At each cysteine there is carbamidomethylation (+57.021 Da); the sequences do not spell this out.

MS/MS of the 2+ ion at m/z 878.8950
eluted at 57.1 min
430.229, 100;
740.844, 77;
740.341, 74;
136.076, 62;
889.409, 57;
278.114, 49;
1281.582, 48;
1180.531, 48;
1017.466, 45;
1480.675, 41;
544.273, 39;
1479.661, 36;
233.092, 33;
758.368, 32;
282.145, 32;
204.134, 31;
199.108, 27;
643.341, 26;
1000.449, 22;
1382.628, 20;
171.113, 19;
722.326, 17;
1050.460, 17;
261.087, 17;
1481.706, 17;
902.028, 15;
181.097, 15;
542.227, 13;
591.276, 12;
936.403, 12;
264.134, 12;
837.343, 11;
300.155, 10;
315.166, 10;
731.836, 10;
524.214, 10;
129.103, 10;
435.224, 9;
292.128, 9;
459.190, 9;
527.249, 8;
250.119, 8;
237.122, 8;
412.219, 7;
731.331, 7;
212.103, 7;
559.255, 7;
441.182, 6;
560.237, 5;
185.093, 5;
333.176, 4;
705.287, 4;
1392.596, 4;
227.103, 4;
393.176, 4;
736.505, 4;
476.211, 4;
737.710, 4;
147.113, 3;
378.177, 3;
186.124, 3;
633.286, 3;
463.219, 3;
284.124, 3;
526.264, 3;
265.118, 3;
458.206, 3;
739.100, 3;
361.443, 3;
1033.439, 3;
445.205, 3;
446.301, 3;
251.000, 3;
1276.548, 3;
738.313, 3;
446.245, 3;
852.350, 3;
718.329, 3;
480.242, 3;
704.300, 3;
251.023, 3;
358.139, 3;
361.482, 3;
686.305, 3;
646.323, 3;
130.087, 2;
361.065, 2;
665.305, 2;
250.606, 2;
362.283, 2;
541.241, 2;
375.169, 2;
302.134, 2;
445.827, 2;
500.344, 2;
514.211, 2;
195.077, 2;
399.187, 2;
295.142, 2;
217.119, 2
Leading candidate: YNPTTYQMDVNPEGK (prob. 0.99)
Mods: none
Monoisotopic mass: 1755.7774 Da
Error: -1.1 ppm
Bond coverage: 13 of 14
Protein: Epidermal growth factor receptor (EGFR, P00533)
Protein positions: 270-284
Fragment ions: 147.113 [y1+], 204.134 [y2+], 333.176 [y3+], 430.229 [y4+], 544.273 [y5+], 643.341 [y6+], 758.368 [y7+], 889.409 [y8+], 445.205 [y8++], 1017.466 [y9+], 1180.531 [y10+], 1281.582 [y11+], 1382.628 [y12+], 740.341 [y13++], 278.114 [b2+], 375.169 [b3+], 476.211 [b4+], 129.103 [y1-H2O+], 130.087 [y1-NH3+], 186.124 [y2-H2O+], 315.166 [y3-H2O+], 412.219 [y4-H2O+], 526.264 [y5-H2O+], 527.249 [y5-NH3+], 1000.449 [y9-NH3+], 731.331 [y13-H2O++], 731.836 [y13-NH3++], 261.087 [b2-NH3+], 358.139 [b3-NH3+], 458.206 [b4-H2O+], 459.190 [b4-NH3+], 559.255 [b5-H2O+], 560.237 [b5-NH3+], 250.119 [a2+], 171.113 [internal-PT-CO], 181.097 [internal-PT-H2O], 199.108 [internal-PT], 212.103 [internal-NP], 227.103 [internal-PE], 237.122 [internal-TY-CO], 264.134 [internal-YQ-CO], 265.118 [internal-TY], 282.145 [internal-PTT-H2O], 284.124 [internal-PEG], 292.128 [internal-YQ], 300.155 [internal-PTT], 393.176 [internal-TYQ], 463.219 [internal-PTTY], 524.214 [internal-TYQM], 591.276 [internal-PTTYQ], 136.076 [imm(Y)], 740.844 [y13++ iso1]

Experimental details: The sample under study is from Homo sapiens. Recorded for this sample: material: cells; genotype: wild type EGFR; extract: EGFR immunoprecipitate; method: AP-MS, Q Exactive. Tandem mass spectra were obtained by HCD.